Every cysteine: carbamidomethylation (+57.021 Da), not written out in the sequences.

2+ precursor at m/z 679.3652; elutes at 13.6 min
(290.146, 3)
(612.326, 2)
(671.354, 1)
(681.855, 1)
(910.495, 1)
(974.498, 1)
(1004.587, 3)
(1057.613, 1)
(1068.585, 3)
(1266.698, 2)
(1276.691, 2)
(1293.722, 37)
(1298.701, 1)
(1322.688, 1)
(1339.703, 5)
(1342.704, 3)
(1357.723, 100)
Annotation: 290.146 y2 +DR; 974.498 y8; 1068.585 b9; 910.495 y8-CH4SO; 1004.587 b9-CH4SO; 1357.723 p
Peptide candidates: {"QVRPM(+15.99)LLVDDR": "possible, 60%"}
Precursor neutral mass: 1356.716 Da

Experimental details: The sample derives from Mus musculus. Sample conditions: extract: BONCAT-labelled protein enrichment (DBCO beads). The protease here was trypsin. Instrument for these spectra: timsTOF Pro.